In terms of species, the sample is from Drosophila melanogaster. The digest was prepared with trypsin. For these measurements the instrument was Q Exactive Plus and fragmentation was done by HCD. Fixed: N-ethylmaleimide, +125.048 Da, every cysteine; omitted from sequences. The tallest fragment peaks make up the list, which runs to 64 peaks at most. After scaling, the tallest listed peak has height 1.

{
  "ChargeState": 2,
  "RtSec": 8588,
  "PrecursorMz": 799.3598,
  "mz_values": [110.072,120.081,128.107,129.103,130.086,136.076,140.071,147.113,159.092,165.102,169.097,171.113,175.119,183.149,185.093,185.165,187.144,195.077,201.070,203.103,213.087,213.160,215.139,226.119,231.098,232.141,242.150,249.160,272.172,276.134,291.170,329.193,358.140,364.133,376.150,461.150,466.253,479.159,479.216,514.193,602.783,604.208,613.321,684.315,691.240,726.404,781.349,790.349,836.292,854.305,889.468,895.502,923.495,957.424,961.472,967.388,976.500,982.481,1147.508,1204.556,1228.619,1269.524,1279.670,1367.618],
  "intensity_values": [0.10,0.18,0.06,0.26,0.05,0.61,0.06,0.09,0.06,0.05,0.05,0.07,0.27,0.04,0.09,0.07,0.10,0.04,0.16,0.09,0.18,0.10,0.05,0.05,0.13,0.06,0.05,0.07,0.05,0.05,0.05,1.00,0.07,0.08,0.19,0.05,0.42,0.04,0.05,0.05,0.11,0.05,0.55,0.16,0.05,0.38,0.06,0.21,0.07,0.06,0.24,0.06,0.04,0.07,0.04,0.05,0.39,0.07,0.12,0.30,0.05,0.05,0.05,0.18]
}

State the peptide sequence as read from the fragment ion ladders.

Precursor (2+) at m/z 799.3598: neutral mass 1596.705 Da.

y series from the C-terminal end, starting value H2O + H+ (19.018):
y1 175.119: +156.101 = R
y2 232.141: +57.022 = G
y3 329.193: +97.052 = P
y4 466.253: +137.060 = H
y5 613.321: +147.068 = F
y6 726.404: +113.083 = L/I
y7 889.468: +163.064 = Y
y8 976.500: +87.032 = S
y9 1204.556: +228.056 = C(+125.05)
y10 1367.618: +163.062 = Y
From the last y ion to the intact peptide (MH+): 230.09 = tentatively E + T, or M + V, order unknown

b ladder from the N-terminus, baseline proton = 1.007:
b2 231.098: +230.091 = tentatively E + T, or M + V, order unknown
b? 1269.524: +1038.426 = a stretch that the mass alone does not identify
Whole peptide (MH+, less water) minus the last b ion: 310.18 = a stretch that the mass alone does not identify

Putting the steps together: [230.091]YCSYLFHPGR. This is not a full sequence. L is written for L/I.

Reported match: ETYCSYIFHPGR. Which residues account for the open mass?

230.091 = ET (calculated 230.090)
Calculated mass 1596.703 Da; observed 1596.705 Da.

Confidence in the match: confident
Annotated peaks: y3 = 329.193 | imm Y = 136.076 | y5 = 613.321 | y4 = 466.253 | y8 = 976.500 | y6 = 726.404 | y9 = 1204.556 | y1 = 175.119 | y7 = 889.468 | p-H2O^2+ = 790.349 | b3-H2O = 376.150 | b2-H2O = 213.087 | y10 = 1367.618 | imm F = 120.081 | y10^2+ = 684.315 | b2 = 231.098 | y9^2+ = 602.783 | imm H = 110.072 | a2 = 203.103 | y2 = 232.141 | b6-H2O = 854.305 | int YCS-H2O = 461.150 | b7-H2O = 967.388 | b5-H2O = 691.240 | b9 = 1269.524 | b4-H2O = 604.208 | int YCS = 479.159